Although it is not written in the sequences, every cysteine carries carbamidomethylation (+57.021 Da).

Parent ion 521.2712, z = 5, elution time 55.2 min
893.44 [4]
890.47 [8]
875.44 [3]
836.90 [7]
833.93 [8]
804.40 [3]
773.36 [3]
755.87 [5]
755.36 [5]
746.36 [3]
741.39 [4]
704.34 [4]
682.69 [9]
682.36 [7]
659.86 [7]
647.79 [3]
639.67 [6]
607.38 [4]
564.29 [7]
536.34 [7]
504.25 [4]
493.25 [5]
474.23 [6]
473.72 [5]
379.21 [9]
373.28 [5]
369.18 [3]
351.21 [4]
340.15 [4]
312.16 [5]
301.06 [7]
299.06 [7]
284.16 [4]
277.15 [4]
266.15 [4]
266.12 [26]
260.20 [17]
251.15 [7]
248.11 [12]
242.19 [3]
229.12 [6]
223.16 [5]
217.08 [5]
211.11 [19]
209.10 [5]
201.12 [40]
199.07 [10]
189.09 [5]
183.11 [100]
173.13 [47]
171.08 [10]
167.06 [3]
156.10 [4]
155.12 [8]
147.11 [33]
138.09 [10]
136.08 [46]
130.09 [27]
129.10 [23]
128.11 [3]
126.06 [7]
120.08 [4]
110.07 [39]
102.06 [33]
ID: EVESIGAHLNAYSTREHTAYLIK
Estimated probability: 0.99
Modifications: none | Precursor mass error: +0.3 ppm | Share of listed intensity explained: 59% | Cleavages seen: 12 of 22 | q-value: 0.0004 | Protein: Cytochrome b-c1 complex subunit 1, mitochondrial (Uqcrc1, Q9CZ13) | Location: 112-134 | Observed mass: 2601.320 Da | Stretches of unproven order: E1-V2, E3-I5, G6-A7, N10-A11, S13-T18
Ion assignments: 147.11 is y1, 260.20 is y2, 373.28 is y3, 536.34 is y4, 607.38 is y5, 659.86 is y11++, 741.39 is y12++, 833.93 is y14++, 890.47 is y15++, 639.67 is y16+++, 682.36 is y18+++, 229.12 is b2, 129.10 is y1-H2O, 130.09 is y1-NH3, 242.19 is y2-H2O, 211.11 is b2-H2O, 340.15 is b3-H2O, 102.06 is a1, 201.12 is a2, 171.08 is int ST-H2O, 189.09 is int ST, 199.07 is int ES-H2O, 209.10 is int AH, 217.08 is int ES, 223.16 is int HL-CO, 251.15 is int HL, 266.12 is int GAH, 277.15 is int YL, 379.21 is int IGAH, 110.07 is immonium H, 136.08 is immonium Y, 682.69 is y18+++ isotope

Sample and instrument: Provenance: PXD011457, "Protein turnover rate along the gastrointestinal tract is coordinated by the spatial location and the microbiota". The material is from Mus musculus. Recorded for this sample: fraction: SAX fraction pH 3. The peptides come from proteins digested with trypsin. Fragmentation mode: HCD.